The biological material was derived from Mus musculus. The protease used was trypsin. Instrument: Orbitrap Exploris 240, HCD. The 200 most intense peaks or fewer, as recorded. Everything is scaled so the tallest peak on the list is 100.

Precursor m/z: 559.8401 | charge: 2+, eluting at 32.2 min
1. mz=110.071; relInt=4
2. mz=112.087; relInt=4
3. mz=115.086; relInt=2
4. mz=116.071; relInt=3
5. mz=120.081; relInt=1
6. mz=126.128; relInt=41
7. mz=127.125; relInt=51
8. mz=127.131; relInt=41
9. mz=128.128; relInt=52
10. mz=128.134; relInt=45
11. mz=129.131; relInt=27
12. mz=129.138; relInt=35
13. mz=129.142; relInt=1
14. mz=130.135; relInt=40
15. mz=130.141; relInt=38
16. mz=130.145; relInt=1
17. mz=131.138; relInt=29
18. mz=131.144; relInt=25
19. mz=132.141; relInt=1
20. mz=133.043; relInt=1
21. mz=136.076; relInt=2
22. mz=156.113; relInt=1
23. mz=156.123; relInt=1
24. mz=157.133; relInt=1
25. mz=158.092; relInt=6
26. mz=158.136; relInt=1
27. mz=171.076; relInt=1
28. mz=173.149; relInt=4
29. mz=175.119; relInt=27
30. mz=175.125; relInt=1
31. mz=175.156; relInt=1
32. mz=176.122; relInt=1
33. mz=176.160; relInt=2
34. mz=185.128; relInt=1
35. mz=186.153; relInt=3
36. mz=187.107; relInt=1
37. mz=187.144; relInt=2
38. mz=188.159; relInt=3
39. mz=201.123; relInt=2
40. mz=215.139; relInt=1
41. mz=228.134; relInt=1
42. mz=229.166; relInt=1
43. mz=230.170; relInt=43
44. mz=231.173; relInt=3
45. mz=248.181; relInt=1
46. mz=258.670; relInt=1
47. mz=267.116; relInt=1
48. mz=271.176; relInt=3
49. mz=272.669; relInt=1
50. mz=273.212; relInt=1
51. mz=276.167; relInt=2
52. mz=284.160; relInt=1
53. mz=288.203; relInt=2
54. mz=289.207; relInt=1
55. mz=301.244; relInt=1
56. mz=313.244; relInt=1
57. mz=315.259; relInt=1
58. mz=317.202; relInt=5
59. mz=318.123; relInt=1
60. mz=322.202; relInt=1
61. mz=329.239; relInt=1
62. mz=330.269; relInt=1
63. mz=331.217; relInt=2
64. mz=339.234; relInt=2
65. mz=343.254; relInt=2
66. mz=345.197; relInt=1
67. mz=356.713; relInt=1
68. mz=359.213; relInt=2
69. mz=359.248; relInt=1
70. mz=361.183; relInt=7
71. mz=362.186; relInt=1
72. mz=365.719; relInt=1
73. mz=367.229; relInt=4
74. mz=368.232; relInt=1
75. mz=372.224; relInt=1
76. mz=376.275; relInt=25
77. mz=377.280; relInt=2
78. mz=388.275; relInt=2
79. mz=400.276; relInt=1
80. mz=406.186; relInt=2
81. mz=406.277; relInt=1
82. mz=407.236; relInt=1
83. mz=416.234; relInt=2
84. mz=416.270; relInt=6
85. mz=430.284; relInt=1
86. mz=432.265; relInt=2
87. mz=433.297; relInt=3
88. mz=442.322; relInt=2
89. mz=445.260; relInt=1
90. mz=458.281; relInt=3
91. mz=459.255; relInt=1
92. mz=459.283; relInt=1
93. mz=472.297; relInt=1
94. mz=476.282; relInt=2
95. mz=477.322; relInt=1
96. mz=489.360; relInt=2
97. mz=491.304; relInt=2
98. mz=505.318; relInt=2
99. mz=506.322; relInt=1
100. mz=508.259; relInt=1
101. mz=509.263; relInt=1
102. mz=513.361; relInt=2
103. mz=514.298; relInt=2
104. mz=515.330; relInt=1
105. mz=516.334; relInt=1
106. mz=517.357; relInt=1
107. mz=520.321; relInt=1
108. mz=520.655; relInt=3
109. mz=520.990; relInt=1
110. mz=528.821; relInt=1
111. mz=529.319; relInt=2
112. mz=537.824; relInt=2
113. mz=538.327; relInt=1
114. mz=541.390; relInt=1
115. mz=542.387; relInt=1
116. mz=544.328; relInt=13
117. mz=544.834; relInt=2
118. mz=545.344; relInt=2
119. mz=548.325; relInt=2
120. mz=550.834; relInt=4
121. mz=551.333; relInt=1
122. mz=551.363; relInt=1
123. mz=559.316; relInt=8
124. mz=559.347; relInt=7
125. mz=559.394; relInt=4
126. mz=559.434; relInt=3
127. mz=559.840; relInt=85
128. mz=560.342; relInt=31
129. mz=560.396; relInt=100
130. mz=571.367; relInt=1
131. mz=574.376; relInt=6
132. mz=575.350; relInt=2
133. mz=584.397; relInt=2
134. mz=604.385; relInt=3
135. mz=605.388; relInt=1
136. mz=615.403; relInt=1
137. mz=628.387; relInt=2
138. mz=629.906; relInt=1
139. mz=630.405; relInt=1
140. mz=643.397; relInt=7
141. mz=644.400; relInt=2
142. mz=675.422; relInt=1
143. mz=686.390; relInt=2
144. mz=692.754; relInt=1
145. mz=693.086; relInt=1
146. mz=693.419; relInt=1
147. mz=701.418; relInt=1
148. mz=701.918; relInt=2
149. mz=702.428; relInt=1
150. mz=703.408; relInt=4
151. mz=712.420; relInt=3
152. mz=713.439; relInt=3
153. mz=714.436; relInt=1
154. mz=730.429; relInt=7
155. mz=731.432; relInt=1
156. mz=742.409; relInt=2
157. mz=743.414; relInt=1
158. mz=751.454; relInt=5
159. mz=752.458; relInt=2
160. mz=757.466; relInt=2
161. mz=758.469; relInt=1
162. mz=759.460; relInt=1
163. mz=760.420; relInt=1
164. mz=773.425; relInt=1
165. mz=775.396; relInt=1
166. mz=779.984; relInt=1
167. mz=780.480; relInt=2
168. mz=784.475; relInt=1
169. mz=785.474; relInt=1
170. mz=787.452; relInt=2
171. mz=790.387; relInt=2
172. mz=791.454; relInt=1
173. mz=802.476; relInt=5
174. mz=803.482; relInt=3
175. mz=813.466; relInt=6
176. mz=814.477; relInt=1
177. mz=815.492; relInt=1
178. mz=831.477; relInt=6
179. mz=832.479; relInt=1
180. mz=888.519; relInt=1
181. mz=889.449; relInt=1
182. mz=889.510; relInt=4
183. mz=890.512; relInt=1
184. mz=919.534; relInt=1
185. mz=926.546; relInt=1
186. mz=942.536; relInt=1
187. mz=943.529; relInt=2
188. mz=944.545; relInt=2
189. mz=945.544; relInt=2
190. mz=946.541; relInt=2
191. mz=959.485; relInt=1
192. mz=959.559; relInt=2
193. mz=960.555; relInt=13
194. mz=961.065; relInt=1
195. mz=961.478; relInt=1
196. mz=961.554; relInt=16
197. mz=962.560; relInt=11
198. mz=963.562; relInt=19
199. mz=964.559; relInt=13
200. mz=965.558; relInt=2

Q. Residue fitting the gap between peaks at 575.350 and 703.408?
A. Peak-to-peak difference 128.058; matches glutamine (Q), residue mass 128.059.

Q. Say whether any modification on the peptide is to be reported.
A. Affirmative: a TMT 6/10/11-plex tag on the N-terminus.

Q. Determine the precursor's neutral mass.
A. 1117.666 Da; that is (m/z − 1.00728) times 2.

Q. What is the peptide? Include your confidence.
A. [+229.1629]-SVQVSTLR (99%)

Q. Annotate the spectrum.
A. imm(R-NH3) = 112.087, tag reporter = 126.128, tag reporter = 127.125, tag reporter = 127.131, tag reporter = 128.128, tag reporter = 128.134, tag reporter = 129.131, tag reporter = 129.138, tag reporter = 129.142, tag reporter = 130.135, tag reporter = 130.141, tag reporter = 130.145, tag reporter = 131.138, tag reporter = 131.144, tag reporter 13C = 132.141, y1-NH3 = 158.092, y1 = 175.119, y1 13C = 176.122, whole tag = 230.170, whole tag 13C = 231.173, y2-NH3 = 271.176, y2 = 288.203, b1 = 317.202, y3-NH3 = 372.224, a2 = 388.275, b2 = 416.270, y4-NH3 = 459.255, y4 = 476.282, a3 = 516.334, b3 = 544.328, parent-H2O++ = 550.834, parent-H2O++ 13C = 551.333, parent++ = 559.840, parent++ 13C = 560.342, y5 = 575.350, a4 = 615.403, b4 = 643.397, b4 13C = 644.400, a5 = 702.428, y6 = 703.408, b5-H2O = 712.420, b5 = 730.429, b5 13C = 731.432, y7 = 802.476, a6 = 803.482, b6-H2O = 813.466, b6-H2O 13C = 814.477, b6 = 831.477, b6 13C = 832.479, b7-H2O = 926.546

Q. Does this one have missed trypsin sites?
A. None present.